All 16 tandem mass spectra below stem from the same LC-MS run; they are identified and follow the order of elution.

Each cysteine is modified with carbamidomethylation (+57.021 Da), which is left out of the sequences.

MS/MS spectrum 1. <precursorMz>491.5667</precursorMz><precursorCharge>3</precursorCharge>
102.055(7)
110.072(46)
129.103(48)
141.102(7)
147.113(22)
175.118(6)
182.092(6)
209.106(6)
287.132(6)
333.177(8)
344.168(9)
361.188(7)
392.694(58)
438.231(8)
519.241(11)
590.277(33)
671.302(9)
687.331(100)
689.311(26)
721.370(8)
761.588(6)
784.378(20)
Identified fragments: y7 = 687.331, y8 2+ = 392.694, y1-H2O = 129.103, y6 = 590.277, b7 = 689.311, y1 = 147.113, y8 = 784.378, y5 = 519.241, y7 2+ = 344.168, b7-H2O = 671.302, y3 = 333.177, immonium E = 102.055, y6-NH3 2+ = 287.132
Proposed peptides:
1. TKEDAGSPPAGEGEK	90%
Modifications: none
Elemental formula: C60H97N17O26
Precursor error: -0.5 ppm
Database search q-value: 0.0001

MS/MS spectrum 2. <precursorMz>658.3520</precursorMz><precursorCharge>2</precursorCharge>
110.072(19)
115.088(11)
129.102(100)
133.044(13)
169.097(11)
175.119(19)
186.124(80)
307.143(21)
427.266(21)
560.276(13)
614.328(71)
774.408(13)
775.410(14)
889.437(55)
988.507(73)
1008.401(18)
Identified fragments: int. GK = 186.124, y8 = 988.507, y7 = 889.437, b5 = 427.266, y1 = 175.119, y6 = 774.408, y4 = 560.276, a2 = 115.088
Proposed peptides:
1. AAGKVDTIEQQR	90%
Modifications: none
Elemental formula: C54H94N18O20
Precursor error: +0.2 ppm
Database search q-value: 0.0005

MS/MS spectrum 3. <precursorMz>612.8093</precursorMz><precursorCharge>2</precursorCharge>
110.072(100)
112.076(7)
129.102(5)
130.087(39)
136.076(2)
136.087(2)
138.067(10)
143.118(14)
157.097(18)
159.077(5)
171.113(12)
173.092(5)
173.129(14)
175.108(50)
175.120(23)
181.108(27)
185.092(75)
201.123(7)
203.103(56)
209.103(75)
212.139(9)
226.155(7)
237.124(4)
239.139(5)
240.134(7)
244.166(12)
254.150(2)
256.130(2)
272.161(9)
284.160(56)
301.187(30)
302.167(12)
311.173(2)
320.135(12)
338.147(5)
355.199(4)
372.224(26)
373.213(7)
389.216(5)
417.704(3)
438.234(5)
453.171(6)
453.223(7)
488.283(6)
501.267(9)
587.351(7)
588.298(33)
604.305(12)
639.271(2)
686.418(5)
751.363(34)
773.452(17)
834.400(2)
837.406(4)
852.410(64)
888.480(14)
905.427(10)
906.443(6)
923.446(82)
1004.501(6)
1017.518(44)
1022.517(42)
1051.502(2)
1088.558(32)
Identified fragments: y9 = 923.446, b2-H2O = 185.092, y8 = 852.410, b3-H2O = 284.160, b2 = 203.103, a2 = 175.108, y10 = 1022.517, y1-NH3 = 130.087, y7 = 751.363, y6 = 588.298, y3 = 301.187, y4 = 372.224, int. TV-CO = 173.129, int. VA-CO = 143.118, int. VA = 171.113, y2 = 244.166, int. TVA = 272.161, y5 = 501.267, int. TV = 201.123, y2-H2O = 226.155, y9-H2O 2+ = 453.223, y10-H2O = 1004.501, int. AT = 173.092, y1-H2O = 129.102, b4-H2O = 355.199, y8-H2O 2+ = 417.704, int. TVA-H2O = 254.150, immonium Y = 136.076, y8-H2O = 834.400
Proposed peptides:
1. TTVATYSEAGPK	99%
Modifications: none
Elemental formula: C53H85N13O20
Precursor error: +0.5 ppm
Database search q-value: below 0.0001
Looks chimeric with: HAEDSVVVVDR, charge 2, m/z 613.31; its peaks: y1 = 175.120, b2 = 209.103, b3 = 338.147, y3 = 389.216, b4 = 453.171, y4 = 488.283, y5 = 587.351, b6 = 639.271, y6 = 686.418, y7 = 773.452, b8 = 837.406, y8 = 888.480, y9 = 1017.518, b10 = 1051.502, y10 = 1088.558

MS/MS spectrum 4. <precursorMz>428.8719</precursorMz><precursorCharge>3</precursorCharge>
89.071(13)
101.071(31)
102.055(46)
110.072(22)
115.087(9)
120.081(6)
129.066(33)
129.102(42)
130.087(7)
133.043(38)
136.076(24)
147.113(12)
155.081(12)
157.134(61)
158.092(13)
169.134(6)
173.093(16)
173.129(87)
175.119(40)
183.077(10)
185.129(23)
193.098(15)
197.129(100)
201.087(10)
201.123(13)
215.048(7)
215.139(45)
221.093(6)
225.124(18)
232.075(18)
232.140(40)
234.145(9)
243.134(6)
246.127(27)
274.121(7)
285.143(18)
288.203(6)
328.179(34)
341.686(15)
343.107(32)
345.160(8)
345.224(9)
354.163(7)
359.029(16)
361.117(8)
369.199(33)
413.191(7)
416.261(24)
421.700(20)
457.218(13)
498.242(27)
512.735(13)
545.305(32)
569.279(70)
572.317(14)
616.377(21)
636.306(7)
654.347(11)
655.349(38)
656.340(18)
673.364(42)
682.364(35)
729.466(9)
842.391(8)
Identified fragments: y5 = 569.279, a1 = 102.055, a2 = 215.139, y2 = 232.140, y1 = 175.119, immonium C(cam) = 133.043, y6 = 682.364, y3 = 369.199, int. EAC-H2O = 343.107, y4 = 498.242, immonium H = 110.072, y7 2+ = 421.700, y5 2+ = 285.143, b2-H2O = 225.124, y6 2+ = 341.686, y8 2+ = 457.218, y9-H2O 2+ = 512.735, y1-NH3 = 158.092, y7 = 842.391, int. ACL = 345.160, int. EAC = 361.117, b3-H2O = 354.163, y7-NH3 2+ = 413.191, b2 = 243.134
Proposed peptides:
1. EIEACLAEHGR	99%
Modifications: only the fixed ones
Elemental formula: C52H85N17O19S
Precursor error: +0.8 ppm
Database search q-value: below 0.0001

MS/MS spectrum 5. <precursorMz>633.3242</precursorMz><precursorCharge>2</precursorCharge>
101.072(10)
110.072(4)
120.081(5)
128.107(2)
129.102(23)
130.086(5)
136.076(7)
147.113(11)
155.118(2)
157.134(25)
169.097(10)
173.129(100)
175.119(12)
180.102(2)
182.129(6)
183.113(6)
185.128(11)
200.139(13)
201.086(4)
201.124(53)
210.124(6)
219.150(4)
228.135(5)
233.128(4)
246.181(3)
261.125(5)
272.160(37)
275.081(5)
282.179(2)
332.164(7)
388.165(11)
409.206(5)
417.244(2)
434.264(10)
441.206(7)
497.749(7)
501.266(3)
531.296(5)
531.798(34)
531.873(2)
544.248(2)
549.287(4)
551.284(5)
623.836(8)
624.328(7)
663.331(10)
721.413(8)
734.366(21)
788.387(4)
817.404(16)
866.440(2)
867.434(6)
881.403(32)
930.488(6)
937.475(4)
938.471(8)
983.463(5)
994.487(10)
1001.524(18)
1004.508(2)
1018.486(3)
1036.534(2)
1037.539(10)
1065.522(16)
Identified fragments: a2 = 173.129, b2 = 201.124, b3 = 272.160, y8 = 881.403, int. AI-CO = 157.134, y1-H2O = 129.102, y7 = 734.366, y10-CH4SO = 1001.524, y8-CH4SO = 817.404, y10 = 1065.522, int. AI = 185.128, y1 = 147.113, y9 = 994.487, y6 = 663.331, y4 = 434.264, y9 2+ = 497.749, int. AIM[Oxidation] = 332.164, y8 2+ = 441.206, b2-H2O = 183.113, y9-CH4SO = 930.488, y8-CH4SO 2+ = 409.206, int. IM[Oxidation] = 261.125, y1-NH3 = 130.086, y5 = 549.287, y2 = 246.181
Proposed peptides:
1. TVAIM[Oxidation]ANDSTVK	99%
Modifications: oxidation on M5
Elemental formula: C52H92N14O20S
Precursor error: +0.4 ppm
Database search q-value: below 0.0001

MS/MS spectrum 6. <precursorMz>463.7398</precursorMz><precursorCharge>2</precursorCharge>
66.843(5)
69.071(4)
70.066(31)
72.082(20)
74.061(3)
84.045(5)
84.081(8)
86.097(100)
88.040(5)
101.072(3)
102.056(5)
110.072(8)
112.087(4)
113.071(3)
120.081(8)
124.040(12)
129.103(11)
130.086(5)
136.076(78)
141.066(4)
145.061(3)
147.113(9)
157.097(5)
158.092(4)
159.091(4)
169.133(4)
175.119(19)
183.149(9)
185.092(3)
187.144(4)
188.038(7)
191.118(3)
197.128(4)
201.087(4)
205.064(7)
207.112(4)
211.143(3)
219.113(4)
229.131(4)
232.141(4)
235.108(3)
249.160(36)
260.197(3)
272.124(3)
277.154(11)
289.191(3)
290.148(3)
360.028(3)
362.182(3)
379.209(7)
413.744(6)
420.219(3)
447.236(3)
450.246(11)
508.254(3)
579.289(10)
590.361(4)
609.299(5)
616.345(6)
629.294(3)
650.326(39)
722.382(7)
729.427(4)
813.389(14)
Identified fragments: immonium L/I = 86.097, immonium Y = 136.076, y6 = 650.326, a2 = 249.160, y1 = 175.119, y7 = 813.389, y4 = 450.246, b2 = 277.154, y5 = 579.289, immonium F = 120.081, y3 = 379.209, immonium E = 102.056, immonium E-H2O = 84.045, int. AF = 219.113, y1-NH3 = 158.092, y2 = 232.141, int. AE = 201.087, int. YA-CO = 207.112, immonium R-NH3 = 112.087, int. AEA = 272.124, y3-NH3 = 362.182, y5 2+ = 290.148, int. AF-CO = 191.118, int. YA = 235.108
Proposed peptides:
1. IYAEAFGR	99%
Modifications: none
Elemental formula: C43H63N11O12
Precursor error: -0.8 ppm
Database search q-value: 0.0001

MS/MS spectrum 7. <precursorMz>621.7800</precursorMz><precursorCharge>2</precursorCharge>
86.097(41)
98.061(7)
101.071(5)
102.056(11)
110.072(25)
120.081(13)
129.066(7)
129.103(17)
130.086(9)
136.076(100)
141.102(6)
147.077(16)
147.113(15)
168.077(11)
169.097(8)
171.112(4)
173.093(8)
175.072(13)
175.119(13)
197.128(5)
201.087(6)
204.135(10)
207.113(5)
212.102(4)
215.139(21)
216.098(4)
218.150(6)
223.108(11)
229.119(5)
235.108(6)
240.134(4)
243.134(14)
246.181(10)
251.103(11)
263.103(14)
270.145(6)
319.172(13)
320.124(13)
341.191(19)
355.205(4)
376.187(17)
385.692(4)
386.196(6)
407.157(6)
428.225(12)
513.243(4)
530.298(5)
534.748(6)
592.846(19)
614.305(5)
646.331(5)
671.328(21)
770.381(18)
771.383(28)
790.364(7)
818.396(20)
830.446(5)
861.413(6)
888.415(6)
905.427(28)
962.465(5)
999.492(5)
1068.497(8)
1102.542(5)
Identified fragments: immonium Y = 136.076, y8 = 905.427, immonium H = 110.072, y6 = 671.328, y7 = 818.396, y3 = 341.191, y1-H2O = 129.103, a2 = 147.077, y1 = 147.113, b3-H2O = 320.124, immonium F = 120.081, b2 = 175.072, y4 = 428.225, int. SY = 251.103, int. SY-CO = 223.108, y2 = 204.135, y1-NH3 = 130.086, y9 = 1068.497, b4-H2O = 407.157, int. SF = 235.108, y9 2+ = 534.748, y5 = 614.305, int. SF-CO = 207.113
Proposed peptides:
1. SSYSFGWSHGK	99%
Modifications: none
Elemental formula: C57H75N15O17
Precursor error: -0.9 ppm
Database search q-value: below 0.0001

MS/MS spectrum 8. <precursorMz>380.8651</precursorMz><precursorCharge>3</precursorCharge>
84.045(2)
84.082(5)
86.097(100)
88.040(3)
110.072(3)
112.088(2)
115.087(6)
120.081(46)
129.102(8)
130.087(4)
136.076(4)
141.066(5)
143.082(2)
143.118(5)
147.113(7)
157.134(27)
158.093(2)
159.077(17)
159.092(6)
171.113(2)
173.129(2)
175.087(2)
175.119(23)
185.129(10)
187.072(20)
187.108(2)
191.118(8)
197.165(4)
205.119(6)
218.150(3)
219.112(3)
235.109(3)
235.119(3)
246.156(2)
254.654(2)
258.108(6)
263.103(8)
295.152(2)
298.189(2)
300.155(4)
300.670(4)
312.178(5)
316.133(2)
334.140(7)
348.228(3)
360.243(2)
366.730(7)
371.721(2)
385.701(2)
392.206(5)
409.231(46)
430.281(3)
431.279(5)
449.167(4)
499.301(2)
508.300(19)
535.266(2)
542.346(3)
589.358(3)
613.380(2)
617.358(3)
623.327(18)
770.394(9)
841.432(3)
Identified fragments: immonium L/I = 86.097, y3 = 409.231, immonium F = 120.081, a2 = 157.134, y1 = 175.119, int. AD = 187.072, y4 = 508.300, y5 = 623.327, int. AD-CO = 159.077, b2 = 185.129, y6 = 770.394, int. FD = 263.103, int. AF-CO = 191.118, int. DAF = 334.140, y3 2+ = 205.119, int. ADA = 258.108, y2 = 312.178, y3-NH3 = 392.206, int. DAFD = 449.167, b3 = 300.155, immonium D = 88.040, int. FD-CO = 235.109, immonium H = 110.072, y7 = 841.432, int. AF = 219.112, int. PH = 235.119, y6 2+ = 385.701, y4 2+ = 254.654, y2-NH3 = 295.152, y1-NH3 = 158.093, immonium R-NH3 = 112.088
Proposed peptides:
1. LADAFDVPHR	99%
Modifications: none
Elemental formula: C51H77N15O15
Precursor error: +1.0 ppm
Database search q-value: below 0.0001

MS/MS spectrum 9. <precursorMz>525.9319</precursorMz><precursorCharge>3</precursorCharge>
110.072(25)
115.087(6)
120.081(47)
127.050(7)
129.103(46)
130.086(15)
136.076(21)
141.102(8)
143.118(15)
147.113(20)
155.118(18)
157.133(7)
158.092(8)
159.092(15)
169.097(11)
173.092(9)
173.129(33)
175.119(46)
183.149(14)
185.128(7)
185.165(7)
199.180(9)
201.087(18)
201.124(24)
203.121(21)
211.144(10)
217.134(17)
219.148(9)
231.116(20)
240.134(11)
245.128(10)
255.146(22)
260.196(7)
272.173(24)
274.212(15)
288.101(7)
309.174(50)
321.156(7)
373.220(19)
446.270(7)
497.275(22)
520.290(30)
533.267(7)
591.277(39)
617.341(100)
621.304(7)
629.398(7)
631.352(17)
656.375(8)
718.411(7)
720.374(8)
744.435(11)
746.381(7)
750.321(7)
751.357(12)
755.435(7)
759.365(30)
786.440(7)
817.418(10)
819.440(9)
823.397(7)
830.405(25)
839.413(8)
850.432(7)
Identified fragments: y5 = 617.341, y5 2+ = 309.174, immonium F = 120.081, y1 = 175.119, b5 = 591.277, b7 = 759.365, y4 = 520.290, b8 = 830.405, y2 = 272.173, y2-NH3 = 255.146, y3 = 373.220, int. AE = 201.087, int. PF-CO = 217.134, int. PA = 169.097, int. PAA = 240.134, y7 = 817.418, int. PF = 245.128, int. AE-CO = 173.092, int. PA-CO = 141.102, y1-NH3 = 158.092, y6 = 746.381
Proposed peptides:
1. KFDAEPAAEPFTPR	99%
Modifications: none
Elemental formula: C72H106N18O22
Precursor error: +0.6 ppm
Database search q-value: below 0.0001

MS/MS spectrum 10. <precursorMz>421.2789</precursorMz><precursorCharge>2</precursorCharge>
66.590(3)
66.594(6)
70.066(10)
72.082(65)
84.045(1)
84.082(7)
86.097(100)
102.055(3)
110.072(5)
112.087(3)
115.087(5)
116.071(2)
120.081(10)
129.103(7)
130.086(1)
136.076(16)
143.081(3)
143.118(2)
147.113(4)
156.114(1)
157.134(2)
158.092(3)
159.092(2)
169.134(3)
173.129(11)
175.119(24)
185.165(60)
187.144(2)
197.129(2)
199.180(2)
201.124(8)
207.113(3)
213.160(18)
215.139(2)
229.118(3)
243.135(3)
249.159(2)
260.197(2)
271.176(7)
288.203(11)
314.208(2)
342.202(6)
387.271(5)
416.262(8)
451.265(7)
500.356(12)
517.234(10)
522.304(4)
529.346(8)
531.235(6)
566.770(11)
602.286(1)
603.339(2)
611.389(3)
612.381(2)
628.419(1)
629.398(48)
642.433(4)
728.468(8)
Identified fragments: immonium L/I = 86.097, immonium V = 72.082, a2 = 185.165, y5 = 629.398, y1 = 175.119, b2 = 213.160, y4 = 500.356, y2 = 288.203, int. VE-CO = 201.124, y6 = 728.468, y2-NH3 = 271.176, b3 = 342.202, y3 = 387.271, immonium E = 102.055, int. VE = 229.118, int. EL = 243.135, y1-NH3 = 158.092, y5-H2O = 611.389, immonium R-NH3 = 112.087, int. EL-CO = 215.139, a3 = 314.208, immonium E-H2O = 84.045
Proposed peptides:
1. LVELVLR	99%
Modifications: none
Elemental formula: C39H72N10O10
Precursor error: -0.0 ppm
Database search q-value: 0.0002

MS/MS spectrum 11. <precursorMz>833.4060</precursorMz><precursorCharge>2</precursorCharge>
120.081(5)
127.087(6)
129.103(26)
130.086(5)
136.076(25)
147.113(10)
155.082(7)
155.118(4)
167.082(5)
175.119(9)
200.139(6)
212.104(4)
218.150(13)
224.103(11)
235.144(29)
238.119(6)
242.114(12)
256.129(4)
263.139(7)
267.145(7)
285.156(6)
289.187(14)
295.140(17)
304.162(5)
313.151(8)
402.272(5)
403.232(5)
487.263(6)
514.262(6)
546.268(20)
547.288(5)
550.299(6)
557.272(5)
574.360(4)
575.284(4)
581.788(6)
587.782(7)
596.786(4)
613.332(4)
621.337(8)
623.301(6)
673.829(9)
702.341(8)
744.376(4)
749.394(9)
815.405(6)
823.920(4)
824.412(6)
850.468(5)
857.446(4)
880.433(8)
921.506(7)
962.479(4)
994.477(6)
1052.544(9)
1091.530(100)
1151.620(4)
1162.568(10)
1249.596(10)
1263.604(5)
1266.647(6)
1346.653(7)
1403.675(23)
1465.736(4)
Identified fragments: y9 = 1091.530, a2 = 235.144, immonium Y = 136.076, y13 = 1403.675, y9 2+ = 546.268, int. GPS = 242.114, int. GPS-H2O = 224.103, y10 = 1162.568, y11 = 1249.596, y6 = 749.394, y12 2+ = 673.829, y1 = 175.119, y5 = 621.337, y13 2+ = 702.341, y7 = 880.433, int. GPSA = 313.151, int. GP = 155.082, b2 = 263.139, y12 = 1346.653, y8 = 994.477, int. PSA-H2O = 238.119, y10 2+ = 581.788, y4 = 550.299, int. GP-CO = 127.087, y3 = 403.232, y2 = 304.162, b6-H2O = 557.272, a6 = 547.288, immonium F = 120.081, b6 = 575.284, int. PSA = 256.129, int. PN = 212.104
Proposed peptides:
1. YVGPSAPNMQAFVER	99%
Modifications: none
Elemental formula: C74H112N20O22S
Precursor error: -0.4 ppm
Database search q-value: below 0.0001
Looks chimeric with: KAAQDVMAFETALAAK, charge 2, m/z 832.94; its peaks: y1 = 147.113, b2 = 200.139, y2 = 218.150, y3 = 289.187, y4 = 402.272, b5 = 514.262, y6 = 574.360, b6 = 613.332, b7 = 744.376, b8 = 815.405, y8 = 850.468, y9 = 921.506, b9 = 962.479, y10 = 1052.544, y11 = 1151.620, b12 = 1263.604, y12 = 1266.647, y14 = 1465.736

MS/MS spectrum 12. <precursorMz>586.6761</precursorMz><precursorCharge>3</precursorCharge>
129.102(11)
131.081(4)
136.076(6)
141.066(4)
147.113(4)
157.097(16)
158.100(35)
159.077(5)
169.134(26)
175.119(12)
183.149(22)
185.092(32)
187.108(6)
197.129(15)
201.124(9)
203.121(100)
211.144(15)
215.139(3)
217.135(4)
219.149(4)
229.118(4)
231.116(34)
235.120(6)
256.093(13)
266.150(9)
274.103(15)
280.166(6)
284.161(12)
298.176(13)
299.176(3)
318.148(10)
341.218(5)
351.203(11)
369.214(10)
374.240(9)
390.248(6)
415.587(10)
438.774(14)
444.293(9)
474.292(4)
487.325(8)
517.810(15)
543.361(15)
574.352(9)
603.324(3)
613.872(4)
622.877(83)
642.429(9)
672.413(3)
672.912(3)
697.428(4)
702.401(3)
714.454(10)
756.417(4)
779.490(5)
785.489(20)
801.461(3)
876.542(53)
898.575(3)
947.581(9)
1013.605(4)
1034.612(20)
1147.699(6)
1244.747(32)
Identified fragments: a2 = 203.121, y12 2+ = 622.877, y8 = 876.542, b2 = 231.116, int. SP = 185.092, y12 = 1244.747, int. PV-CO = 169.134, int. PL-CO = 183.149, y10 = 1034.612, int. VG = 157.097, int. PV = 197.129, y10 2+ = 517.810, y5 = 543.361, int. PL = 211.144, y8 2+ = 438.774, int. PLS = 298.176, int. VSP = 284.161, y1 = 175.119, int. VG-CO = 129.102, b3 = 318.148, int. PLSA = 369.214, y6 = 642.429, y9 = 947.581, y4 = 444.293, int. LS = 201.124, int. VSP-H2O = 266.150, y11 2+ = 574.352, y7 2+ = 390.248, int. PLS-H2O = 280.166, int. PH = 235.120, int. VS = 187.108, y11 = 1147.699, y7 = 779.490, y12-H2O 2+ = 613.872, y9 2+ = 474.292, y13 2+ = 672.413, y13 2+ isotope = 672.912, int. PLSAPH = 603.324
Proposed peptides:
1. MVSPVPLSAPHVVGVLR	99%
Modifications: none
Elemental formula: C80H136N22O20S
Precursor error: +2.4 ppm
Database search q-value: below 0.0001
Looks chimeric with: ASDLAQVLGGLK, charge 2, m/z 586.34; its peaks: y1 = 147.113, b2 = 159.077, b3 = 274.103, y4 = 374.240, y5 = 487.325, y7 = 714.454, y8 = 785.489, y9 = 898.575, y10 = 1013.605

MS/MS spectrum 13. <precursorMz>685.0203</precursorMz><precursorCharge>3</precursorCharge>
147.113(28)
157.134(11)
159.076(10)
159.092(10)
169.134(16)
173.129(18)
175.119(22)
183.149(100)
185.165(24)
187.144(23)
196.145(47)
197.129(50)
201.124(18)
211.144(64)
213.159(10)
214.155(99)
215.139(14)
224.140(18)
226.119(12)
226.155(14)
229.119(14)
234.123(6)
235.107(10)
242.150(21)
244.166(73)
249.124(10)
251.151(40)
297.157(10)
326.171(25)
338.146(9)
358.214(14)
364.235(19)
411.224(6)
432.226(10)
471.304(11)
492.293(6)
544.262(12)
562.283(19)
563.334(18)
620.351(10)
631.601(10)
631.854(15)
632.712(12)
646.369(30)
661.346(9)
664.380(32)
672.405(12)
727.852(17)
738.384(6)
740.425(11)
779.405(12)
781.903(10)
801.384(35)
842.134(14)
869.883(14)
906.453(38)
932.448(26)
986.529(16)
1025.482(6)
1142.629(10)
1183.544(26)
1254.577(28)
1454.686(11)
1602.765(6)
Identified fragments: a2 = 214.155, y16 2+ = 906.453, y14 2+ = 801.384, y1 = 147.113, y11 = 1254.577, y10 = 1183.544, b2 = 242.150, b2-H2O = 224.140, y13 2+ = 727.852, int. PIF = 358.214, y6 = 779.405, y13 = 1454.686, y3 = 411.224, y8 = 1025.482
Proposed peptides:
1. QIPIFSLASAMDRPDTYK	99%
Modifications: none
Elemental formula: C92H145N23O28S
Precursor error: +2.0 ppm
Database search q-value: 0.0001

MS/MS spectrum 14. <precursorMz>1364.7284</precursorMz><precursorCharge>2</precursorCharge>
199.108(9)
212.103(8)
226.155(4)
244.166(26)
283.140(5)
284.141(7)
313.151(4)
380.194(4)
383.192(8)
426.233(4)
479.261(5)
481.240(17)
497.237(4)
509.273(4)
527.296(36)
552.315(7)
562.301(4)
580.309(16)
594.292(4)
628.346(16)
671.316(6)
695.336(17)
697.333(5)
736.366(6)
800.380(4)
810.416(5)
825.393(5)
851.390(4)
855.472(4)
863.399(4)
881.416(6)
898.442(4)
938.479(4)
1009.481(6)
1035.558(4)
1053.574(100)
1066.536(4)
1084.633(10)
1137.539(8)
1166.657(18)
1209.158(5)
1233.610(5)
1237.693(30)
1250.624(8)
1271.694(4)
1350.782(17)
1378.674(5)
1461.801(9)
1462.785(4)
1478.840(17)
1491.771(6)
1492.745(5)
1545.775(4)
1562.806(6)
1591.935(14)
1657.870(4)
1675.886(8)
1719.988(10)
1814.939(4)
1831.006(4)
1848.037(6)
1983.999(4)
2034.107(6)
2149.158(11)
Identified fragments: y9 = 1053.574, y4 = 527.296, y11 = 1237.693, y2 = 244.166, y10 = 1166.657, y12 = 1350.782, y13 = 1478.840, b7 = 695.336, b5 = 481.240, b6 = 580.309, y5 = 628.346, y14 = 1591.935, y18 = 2149.158, y15 = 1719.988, b2 = 199.108, y13-NH3 = 1461.801, int. PN = 212.103, b11 = 1250.624, b10 = 1137.539, int. PAVD = 383.192, b15 = 1675.886, int. PW = 284.141, a6 = 552.315, y17 = 2034.107, b9 = 1009.481, b14 = 1562.806, y16 = 1848.037, b8 = 881.416, b13 = 1491.771, b12 = 1378.674, int. PNPAV = 479.261, int. PAVDWQ = 697.333, int. NPA = 283.140, b3 = 313.151, y9-H2O = 1035.558, b14-NH3 = 1545.775, b15-H2O = 1657.870, y7 = 855.472, y2-H2O = 226.155, int. PNPAVD = 594.292, b6-H2O = 562.301, y16-NH3 = 1831.006, int. PNPA = 380.194, int. PTQV = 426.233, b8-H2O = 863.399
Proposed peptides:
1. TPNPAVDWQQLQIAIPTQVTPWPK	99%
Modifications: none
Elemental formula: C127H194N32O35
Precursor error: +1.4 ppm
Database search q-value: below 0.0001

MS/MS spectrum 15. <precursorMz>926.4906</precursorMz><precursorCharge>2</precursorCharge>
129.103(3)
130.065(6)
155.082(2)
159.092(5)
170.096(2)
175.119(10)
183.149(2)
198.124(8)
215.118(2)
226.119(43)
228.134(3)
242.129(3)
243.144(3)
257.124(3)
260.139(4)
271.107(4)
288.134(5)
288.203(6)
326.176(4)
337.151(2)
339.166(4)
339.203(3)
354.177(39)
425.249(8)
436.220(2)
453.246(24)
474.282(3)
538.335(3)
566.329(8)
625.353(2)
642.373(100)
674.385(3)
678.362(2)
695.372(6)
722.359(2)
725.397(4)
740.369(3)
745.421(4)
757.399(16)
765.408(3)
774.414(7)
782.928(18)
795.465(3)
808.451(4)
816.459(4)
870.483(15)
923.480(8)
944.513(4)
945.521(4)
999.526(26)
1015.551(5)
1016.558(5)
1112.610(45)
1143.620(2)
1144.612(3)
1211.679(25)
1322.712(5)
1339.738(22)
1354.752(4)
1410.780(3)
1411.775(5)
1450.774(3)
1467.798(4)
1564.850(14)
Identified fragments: y5 = 642.373, y9 = 1112.610, int. PQ = 226.119, int. PQQ = 354.177, y8 = 999.526, y10 = 1211.679, int. PQQV = 453.246, y11 = 1339.738, y13 2+ = 782.928, y6 = 757.399, y7 = 870.483, y13 = 1564.850, y1 = 175.119, int. PQ-CO = 198.124, int. PQQVL = 566.329, y13-NH3 2+ = 774.414, int. PQQVLE = 695.372, y2 = 288.203, b2 = 288.134, y11-NH3 = 1322.712, immonium W = 159.092, a2 = 260.139, y12-H2O 2+ = 725.397, y12 = 1467.798, y3 = 474.282, int. QQ = 257.124, int. QV = 228.134, y12-NH3 = 1450.774, b6 = 740.369, b6-H2O = 722.359
Proposed peptides:
1. WTPQQVLELDPAWLR	99%
Modifications: none
Elemental formula: C87H130N22O23
Precursor error: -0.7 ppm
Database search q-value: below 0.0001

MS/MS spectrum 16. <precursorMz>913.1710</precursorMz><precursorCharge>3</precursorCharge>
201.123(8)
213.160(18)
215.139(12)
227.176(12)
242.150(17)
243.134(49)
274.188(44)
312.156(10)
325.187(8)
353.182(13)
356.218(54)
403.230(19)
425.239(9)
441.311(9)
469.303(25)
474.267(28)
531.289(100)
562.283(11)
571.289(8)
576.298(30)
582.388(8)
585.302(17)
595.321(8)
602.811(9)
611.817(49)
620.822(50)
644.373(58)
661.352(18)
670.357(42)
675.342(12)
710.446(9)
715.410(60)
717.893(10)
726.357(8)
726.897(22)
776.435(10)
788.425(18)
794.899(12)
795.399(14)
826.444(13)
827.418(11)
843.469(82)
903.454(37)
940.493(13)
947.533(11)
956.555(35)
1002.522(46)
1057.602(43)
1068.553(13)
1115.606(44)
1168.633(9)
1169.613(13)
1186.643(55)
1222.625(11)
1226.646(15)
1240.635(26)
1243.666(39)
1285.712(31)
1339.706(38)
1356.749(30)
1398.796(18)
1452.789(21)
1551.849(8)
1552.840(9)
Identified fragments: y5 = 531.289, y8 = 843.469, y7 = 715.410, y6 = 644.373, y11 = 1186.643, b12 2+ = 620.822, b12-H2O 2+ = 611.817, y2 = 274.188, y10 = 1057.602, b13 2+ = 670.357, b13 = 1339.706, y9 = 956.555, y12 = 1285.712, b11-H2O 2+ = 576.298, y4 = 474.267, b12 = 1240.635, b14 2+ = 726.897, b14 = 1452.789, y3 = 403.230, b13-H2O 2+ = 661.352, int. VL = 213.160, y13 = 1398.796, int. IQ = 242.150, b11 2+ = 585.302, b9 = 940.493, b10 = 1068.553, y8-NH3 = 826.444, int. TI = 215.139, y18-NH3 2+ = 947.533, b12-H2O = 1222.625, b14-H2O 2+ = 717.893, b15 2+ = 776.435, b15 isotope = 1552.840, y11-H2O = 1168.633, b7 = 726.357, b15 = 1551.849, b6 = 595.321, b2 = 201.123
Proposed peptides:
1. VTGSLHMTIQTAVLVETLQALGAEVR	99%
Modifications: none
Elemental formula: C119H205N33O38S
Precursor error: +2.5 ppm
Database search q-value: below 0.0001

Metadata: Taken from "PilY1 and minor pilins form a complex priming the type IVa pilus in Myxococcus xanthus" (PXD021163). The sample was prepared from Myxococcus xanthus DK 1622. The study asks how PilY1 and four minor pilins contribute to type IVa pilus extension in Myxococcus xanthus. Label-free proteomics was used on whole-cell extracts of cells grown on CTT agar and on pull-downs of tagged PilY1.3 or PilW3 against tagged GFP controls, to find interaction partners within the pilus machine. Recorded for this sample: strain: DK1622 derivative. Proteins were cut into peptides with trypsin. Data acquired on Q Exactive.